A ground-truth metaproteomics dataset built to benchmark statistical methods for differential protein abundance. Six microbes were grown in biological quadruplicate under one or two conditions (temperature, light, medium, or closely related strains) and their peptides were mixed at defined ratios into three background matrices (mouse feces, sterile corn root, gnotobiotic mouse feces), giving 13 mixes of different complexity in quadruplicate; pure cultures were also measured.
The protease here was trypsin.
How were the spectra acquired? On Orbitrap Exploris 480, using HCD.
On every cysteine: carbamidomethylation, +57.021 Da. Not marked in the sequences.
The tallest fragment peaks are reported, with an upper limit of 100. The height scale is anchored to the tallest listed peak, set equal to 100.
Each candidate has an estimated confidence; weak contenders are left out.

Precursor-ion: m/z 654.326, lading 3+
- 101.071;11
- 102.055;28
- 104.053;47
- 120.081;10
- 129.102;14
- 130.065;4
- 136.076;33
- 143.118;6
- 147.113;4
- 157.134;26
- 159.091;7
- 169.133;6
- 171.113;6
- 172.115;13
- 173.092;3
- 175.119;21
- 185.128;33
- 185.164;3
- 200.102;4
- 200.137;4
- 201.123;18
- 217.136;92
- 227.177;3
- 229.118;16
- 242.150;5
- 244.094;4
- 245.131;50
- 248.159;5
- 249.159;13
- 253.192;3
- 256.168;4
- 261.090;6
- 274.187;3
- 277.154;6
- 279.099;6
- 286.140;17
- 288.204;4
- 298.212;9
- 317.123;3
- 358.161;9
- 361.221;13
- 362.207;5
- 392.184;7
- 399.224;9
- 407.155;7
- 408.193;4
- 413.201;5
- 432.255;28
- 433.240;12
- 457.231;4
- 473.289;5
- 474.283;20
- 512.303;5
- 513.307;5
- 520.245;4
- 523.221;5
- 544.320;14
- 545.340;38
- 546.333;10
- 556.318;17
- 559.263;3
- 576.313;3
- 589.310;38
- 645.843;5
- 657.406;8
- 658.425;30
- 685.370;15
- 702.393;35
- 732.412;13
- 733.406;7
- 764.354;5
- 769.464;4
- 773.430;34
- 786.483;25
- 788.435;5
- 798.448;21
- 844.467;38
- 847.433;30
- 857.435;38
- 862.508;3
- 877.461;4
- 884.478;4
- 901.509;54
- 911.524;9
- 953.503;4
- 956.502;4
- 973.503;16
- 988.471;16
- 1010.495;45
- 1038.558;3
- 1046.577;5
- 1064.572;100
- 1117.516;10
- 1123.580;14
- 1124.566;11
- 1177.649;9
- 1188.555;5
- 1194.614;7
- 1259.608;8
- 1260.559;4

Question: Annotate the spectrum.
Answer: 175.119 y1 +R | 288.204 y2 +L | 474.283 y3 +W | 589.310 y4 +D | 702.393 y5 +I | 773.430 y6 +A | 844.467 y7 +A | 973.503 y8 +E | 200.137 b2 +KA | 513.307 b5 +LAE | 857.435 b9 | 988.471 b10 +M | 1117.516 b11 +E | 559.263 b11^2+ | 1188.555 b12 +A | 685.370 y5-17 | 244.094 int AGD | 102.055 imm. E | 104.053 imm. M | 159.091 imm. W

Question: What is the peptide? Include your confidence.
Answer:
#1 KALAETAGDMEAAIDWLR [90%]
Looks chimeric with: LAIYDWIANTK, 2+, precursor 654.36. Ions: 147.113 y1 | 185.128 b2 | 248.159 y2 | 298.212 b3 | 433.240 y4 | 847.433 y7 | 1010.495 y8 | 1123.580 y9 | 1194.614 y10